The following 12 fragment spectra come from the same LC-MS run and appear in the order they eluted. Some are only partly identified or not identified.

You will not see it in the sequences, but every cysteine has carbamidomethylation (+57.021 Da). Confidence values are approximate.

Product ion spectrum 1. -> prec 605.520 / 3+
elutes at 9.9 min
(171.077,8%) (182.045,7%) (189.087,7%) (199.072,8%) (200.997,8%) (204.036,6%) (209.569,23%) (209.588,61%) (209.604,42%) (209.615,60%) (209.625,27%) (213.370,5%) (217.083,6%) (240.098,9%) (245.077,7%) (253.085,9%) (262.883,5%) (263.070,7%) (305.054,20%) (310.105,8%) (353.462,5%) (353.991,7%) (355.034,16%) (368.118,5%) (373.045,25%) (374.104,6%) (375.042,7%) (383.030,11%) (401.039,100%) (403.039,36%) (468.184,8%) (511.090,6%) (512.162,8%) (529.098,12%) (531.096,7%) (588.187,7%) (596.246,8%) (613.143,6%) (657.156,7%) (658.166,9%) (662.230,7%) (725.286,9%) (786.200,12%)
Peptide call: no peptide assigned

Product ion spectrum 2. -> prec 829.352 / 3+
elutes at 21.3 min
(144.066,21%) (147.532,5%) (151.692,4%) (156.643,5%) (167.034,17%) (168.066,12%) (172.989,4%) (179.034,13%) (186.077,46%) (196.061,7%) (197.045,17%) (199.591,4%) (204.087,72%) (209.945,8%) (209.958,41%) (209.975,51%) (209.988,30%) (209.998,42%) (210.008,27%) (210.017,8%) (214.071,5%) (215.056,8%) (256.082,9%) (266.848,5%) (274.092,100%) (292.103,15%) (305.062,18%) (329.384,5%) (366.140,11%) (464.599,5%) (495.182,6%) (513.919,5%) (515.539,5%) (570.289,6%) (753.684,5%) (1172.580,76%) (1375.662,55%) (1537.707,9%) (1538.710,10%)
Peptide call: no reliable match

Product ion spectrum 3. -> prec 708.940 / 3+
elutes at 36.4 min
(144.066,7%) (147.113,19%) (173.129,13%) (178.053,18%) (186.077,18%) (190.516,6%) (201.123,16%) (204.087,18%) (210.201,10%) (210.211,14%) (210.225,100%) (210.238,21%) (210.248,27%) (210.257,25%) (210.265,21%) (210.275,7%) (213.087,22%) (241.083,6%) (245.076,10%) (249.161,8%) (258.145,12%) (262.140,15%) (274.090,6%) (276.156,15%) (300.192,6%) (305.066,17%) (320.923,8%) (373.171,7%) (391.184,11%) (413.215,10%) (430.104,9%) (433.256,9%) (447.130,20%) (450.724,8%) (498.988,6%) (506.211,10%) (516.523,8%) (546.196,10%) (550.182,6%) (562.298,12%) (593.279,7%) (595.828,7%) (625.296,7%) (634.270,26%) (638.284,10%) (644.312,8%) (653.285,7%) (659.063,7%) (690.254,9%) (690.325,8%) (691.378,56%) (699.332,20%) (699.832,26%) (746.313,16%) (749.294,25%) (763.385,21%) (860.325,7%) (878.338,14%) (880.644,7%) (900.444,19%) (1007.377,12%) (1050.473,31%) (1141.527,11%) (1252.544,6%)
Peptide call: SLVCNGDPDCEEDGADEDK (0.99)
Organism: Mus musculus
Peak labels: y1 147.113, y2 262.140, y3 391.184, y4 506.211, y6 634.270, y7 749.294, y8 878.338, y9 1007.377, y12²⁺ 690.254, b2 201.123, b3 300.192, b7 746.313, y3-H2O 373.171, y8-H2O 860.325, a2 173.129, int(CNGD) 447.130

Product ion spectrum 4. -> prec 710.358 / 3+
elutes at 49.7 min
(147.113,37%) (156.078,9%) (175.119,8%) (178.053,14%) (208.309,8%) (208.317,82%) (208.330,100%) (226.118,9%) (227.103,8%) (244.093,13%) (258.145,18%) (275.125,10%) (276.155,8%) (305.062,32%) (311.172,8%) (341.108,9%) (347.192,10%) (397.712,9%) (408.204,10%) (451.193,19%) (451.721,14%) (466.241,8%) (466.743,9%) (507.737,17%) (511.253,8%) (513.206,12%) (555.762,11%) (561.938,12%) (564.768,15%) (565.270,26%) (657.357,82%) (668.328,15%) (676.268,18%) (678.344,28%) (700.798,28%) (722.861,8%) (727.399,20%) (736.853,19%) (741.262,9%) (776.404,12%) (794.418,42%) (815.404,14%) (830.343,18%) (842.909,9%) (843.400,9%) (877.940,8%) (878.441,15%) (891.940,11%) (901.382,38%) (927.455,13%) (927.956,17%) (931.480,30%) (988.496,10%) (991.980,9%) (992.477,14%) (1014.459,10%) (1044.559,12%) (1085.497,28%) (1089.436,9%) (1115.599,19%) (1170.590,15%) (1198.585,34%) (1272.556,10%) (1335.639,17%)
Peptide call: no peptide assigned

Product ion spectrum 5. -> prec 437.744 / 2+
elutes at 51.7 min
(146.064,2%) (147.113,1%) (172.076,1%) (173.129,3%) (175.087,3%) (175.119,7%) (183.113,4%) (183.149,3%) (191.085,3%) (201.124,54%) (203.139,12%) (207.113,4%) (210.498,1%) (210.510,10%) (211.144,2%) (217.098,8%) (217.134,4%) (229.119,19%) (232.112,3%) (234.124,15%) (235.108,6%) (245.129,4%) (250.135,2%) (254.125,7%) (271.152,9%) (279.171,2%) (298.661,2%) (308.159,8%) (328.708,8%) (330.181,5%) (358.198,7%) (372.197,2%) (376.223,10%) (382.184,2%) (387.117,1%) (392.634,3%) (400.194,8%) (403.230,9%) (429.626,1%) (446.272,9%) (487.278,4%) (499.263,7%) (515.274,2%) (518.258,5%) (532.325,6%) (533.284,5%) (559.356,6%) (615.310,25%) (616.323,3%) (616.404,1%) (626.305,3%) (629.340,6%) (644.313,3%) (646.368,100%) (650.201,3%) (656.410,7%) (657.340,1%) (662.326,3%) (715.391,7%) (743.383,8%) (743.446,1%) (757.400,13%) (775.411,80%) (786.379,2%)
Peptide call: MSPLLGTR (0.35); alternatively LDNRGATK (0.15)
The evidence is split between these peptides.
Peak labels, taking the likeliest candidate: y1 175.119, y4 446.272, y5 559.356, y6 656.410, y6²⁺ 328.708, y7 743.446, a2 191.085

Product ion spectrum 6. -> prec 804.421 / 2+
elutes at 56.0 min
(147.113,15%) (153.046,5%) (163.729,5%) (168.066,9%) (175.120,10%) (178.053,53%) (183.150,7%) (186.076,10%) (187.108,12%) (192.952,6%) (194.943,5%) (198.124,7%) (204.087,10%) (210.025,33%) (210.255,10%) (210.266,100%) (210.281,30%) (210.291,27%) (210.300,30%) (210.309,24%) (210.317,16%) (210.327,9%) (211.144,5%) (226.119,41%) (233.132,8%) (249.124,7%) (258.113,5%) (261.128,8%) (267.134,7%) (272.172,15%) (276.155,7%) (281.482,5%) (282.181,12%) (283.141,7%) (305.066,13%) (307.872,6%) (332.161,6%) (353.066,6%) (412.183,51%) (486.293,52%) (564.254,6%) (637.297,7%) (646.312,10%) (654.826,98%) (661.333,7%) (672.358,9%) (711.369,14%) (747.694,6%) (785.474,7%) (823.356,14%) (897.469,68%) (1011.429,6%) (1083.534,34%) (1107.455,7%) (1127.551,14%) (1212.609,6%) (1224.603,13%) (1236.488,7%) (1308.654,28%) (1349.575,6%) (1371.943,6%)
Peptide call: VSLPQGEPQGEPLEK (0.95)
Organism: Mus musculus
Peak labels: y1 147.113, y2 276.155, y4 486.293, y6 672.358, y8 897.469, y10 1083.534, y12 1308.654, y12²⁺ 654.826, b2 187.108, b7 711.369, y12-NH3²⁺ 646.312, b3-H2O 282.181, int(PQG) 283.141, int(PQGE) 412.183, int(PQGEPQ) 637.297

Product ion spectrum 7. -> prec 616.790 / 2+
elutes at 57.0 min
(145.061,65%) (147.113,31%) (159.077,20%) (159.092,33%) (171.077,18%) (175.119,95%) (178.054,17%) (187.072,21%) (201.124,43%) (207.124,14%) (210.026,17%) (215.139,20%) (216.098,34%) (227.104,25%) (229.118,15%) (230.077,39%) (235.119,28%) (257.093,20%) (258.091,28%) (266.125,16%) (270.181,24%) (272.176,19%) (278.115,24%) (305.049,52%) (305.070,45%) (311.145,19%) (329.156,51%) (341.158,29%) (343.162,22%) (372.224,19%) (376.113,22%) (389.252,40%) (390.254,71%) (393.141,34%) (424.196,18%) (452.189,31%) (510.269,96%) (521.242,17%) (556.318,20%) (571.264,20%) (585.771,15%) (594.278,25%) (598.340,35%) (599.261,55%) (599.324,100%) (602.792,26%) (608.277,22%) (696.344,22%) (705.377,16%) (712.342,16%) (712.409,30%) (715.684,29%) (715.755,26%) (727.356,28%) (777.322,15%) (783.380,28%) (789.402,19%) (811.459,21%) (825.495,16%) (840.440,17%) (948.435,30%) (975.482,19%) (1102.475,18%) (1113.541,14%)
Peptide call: unidentified

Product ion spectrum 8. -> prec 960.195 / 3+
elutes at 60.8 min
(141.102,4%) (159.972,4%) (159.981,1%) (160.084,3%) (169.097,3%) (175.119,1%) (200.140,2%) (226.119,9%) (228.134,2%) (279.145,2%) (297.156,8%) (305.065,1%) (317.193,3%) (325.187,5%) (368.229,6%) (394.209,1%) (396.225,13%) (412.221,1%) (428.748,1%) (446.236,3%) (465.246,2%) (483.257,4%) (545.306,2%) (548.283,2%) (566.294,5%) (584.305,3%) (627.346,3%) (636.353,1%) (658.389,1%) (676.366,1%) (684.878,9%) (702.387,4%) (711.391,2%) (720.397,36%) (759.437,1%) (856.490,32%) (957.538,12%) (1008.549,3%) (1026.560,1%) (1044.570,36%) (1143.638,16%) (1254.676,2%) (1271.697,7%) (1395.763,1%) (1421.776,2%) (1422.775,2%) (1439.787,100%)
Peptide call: no reliable match

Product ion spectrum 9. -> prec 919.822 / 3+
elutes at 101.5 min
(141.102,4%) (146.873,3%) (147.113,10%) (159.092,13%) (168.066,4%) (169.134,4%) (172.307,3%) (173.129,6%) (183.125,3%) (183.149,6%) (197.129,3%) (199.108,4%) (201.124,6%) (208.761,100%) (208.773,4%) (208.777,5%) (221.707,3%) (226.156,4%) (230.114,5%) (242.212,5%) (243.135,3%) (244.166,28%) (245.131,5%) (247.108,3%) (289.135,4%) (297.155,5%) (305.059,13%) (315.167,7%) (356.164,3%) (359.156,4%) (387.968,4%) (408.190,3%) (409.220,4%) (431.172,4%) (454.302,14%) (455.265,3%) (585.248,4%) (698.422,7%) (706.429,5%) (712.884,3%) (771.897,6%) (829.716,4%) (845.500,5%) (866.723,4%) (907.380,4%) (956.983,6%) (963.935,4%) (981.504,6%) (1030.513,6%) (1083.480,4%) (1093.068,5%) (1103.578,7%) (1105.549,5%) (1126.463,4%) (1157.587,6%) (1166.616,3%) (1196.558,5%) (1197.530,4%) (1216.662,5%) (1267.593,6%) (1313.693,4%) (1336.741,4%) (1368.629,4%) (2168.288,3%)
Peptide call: LSNLQQLHLEHNNLEEFPFPLPK (0.90)
Organism: Mus musculus
Peak labels: y1 147.113, y2 244.166, y4 454.302, y6 698.422, y7 845.500, y9 1103.578, y10 1216.662, b2 201.124, b3 315.167, b11 1313.693, b16²⁺ 956.983, b17²⁺ 1030.513, y2-H2O 226.156, y18-NH3²⁺ 1093.068, b3-H2O 297.155, a2 173.129, int(PFPL) 455.265

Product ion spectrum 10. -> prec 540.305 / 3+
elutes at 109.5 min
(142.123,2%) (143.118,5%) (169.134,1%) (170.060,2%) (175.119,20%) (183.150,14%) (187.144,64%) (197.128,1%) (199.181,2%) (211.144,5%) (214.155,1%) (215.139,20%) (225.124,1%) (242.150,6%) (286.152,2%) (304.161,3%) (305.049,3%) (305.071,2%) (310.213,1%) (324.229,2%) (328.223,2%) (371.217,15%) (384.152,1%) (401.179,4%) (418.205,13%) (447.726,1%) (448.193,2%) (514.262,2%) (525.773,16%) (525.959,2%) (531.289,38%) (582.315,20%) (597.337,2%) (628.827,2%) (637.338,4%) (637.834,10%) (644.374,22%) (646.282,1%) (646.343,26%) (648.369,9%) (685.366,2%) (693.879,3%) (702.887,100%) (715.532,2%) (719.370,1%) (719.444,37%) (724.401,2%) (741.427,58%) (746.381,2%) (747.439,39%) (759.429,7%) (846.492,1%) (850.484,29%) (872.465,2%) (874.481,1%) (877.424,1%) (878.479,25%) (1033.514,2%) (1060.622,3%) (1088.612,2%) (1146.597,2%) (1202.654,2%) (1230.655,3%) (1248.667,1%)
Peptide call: TTATRIPMGLKSNTK (0.55)
Peak labels: y4²⁺ 225.124, y7 747.439, y8 878.479, y10 1088.612, y14²⁺ 759.429, b5 531.289, b6 644.374, b7 741.427, b7²⁺ 371.217, b8 872.465, b5-NH3 514.262, b7-NH3 724.401

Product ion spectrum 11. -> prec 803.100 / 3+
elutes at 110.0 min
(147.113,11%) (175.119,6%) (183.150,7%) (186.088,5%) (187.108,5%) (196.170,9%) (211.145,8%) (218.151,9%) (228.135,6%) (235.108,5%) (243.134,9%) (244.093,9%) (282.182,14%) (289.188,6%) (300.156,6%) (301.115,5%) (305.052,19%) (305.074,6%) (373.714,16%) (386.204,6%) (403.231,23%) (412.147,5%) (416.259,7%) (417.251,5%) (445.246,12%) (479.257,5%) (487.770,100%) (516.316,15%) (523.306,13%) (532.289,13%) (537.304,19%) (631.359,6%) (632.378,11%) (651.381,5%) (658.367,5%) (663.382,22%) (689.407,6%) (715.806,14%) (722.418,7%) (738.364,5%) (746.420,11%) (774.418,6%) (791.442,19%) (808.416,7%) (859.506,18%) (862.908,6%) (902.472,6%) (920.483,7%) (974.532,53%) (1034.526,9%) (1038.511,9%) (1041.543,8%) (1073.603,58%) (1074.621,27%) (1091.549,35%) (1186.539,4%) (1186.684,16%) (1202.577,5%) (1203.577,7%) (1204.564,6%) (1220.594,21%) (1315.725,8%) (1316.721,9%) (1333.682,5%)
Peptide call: no reliable match

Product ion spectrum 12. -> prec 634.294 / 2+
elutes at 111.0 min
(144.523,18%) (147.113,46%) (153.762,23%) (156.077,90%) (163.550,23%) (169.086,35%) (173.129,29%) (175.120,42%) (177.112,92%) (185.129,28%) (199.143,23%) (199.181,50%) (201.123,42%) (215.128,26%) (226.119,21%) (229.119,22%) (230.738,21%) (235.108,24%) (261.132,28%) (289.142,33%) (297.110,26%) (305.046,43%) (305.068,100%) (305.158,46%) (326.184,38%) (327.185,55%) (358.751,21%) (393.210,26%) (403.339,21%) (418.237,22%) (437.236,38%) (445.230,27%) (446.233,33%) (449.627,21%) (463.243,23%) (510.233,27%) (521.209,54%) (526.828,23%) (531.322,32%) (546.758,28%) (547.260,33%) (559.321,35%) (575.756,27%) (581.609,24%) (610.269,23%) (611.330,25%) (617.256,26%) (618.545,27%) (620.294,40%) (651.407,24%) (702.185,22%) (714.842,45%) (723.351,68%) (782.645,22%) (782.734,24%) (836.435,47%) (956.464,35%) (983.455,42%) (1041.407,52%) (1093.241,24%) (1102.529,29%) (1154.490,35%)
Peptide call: not identified

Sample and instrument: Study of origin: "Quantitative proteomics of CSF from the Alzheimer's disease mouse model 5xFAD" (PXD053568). The sample was prepared from Mus musculus. Digestion of the proteins employed trypsin. Fragmentation: HCD; instrument: Q Exactive HF.